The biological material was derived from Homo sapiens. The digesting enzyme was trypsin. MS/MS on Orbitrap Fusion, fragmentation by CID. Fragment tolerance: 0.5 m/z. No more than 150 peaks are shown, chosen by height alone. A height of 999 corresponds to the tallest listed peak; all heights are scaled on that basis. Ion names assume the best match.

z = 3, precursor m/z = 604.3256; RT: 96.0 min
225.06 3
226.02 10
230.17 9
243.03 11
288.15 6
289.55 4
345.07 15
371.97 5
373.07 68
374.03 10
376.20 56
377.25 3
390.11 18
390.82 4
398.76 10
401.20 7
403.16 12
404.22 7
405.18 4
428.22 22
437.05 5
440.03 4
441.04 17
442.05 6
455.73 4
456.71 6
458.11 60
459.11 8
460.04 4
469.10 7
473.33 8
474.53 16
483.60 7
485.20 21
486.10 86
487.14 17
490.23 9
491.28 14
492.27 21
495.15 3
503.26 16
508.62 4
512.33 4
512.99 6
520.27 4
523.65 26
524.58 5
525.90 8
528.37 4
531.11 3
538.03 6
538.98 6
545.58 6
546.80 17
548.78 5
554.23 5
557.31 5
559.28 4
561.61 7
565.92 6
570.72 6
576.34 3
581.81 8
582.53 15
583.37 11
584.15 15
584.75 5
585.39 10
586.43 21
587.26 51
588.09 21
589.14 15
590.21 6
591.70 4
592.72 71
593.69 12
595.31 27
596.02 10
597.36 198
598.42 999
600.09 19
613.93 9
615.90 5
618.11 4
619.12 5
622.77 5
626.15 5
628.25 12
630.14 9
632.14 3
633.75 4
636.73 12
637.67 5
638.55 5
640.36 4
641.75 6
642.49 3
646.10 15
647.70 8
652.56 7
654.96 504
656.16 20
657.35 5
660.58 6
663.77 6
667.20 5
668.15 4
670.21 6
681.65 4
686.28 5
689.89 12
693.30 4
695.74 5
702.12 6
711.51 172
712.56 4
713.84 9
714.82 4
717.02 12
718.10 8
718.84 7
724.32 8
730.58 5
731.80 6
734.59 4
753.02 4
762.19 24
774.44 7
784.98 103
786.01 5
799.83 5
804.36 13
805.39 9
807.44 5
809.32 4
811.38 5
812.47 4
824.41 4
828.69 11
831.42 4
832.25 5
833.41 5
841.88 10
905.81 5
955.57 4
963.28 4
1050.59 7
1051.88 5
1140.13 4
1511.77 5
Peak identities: p-H2O³⁺ 598.42 | y9²⁺ 654.96 | y8²⁺ 597.36 | y10²⁺ 711.51 | y11²⁺ 784.98 | b4-NH3 486.10 | b10²⁺ 592.72 | b3-NH3 373.07 | y1 376.20 | y11³⁺ 523.65 | y5²⁺ 428.22 | b4-H2O 485.20 | y6²⁺ 492.27 | b4-NH3 isotope 487.14 | b3-NH3 isotope 374.03 | y1 isotope 377.25
What it could be:
1. QNFIDPLQNLHDK(tmt) - 0.99
PTMs: a TMT 6/10/11-plex tag on K13
Formula: C78[13C]4H128N21[15N]O24
Precursor mass error: -1.5 ppm
Share of listed intensity explained: 68%
Bonds covered: 8 of 12
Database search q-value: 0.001